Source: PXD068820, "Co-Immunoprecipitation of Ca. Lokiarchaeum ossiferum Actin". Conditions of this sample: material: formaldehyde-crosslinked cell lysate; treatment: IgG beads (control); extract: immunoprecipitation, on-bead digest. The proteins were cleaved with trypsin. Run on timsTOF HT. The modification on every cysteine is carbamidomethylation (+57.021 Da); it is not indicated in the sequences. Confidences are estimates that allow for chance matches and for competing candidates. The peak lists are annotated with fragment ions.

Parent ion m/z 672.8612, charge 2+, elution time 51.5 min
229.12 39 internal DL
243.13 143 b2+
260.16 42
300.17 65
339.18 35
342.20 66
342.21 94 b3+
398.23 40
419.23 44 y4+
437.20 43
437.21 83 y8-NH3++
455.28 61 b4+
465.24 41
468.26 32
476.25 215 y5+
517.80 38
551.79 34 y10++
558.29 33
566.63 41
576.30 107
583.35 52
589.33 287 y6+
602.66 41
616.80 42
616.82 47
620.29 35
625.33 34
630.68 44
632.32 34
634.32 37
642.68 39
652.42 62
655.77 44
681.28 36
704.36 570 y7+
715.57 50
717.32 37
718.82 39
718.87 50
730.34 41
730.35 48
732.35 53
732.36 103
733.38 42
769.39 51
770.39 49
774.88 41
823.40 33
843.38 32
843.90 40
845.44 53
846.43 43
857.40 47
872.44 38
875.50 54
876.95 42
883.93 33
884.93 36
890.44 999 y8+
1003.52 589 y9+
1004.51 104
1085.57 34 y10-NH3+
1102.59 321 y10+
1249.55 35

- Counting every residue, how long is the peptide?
  12 residues long.

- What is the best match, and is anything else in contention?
  EIVIWDLGGQSK, 0.99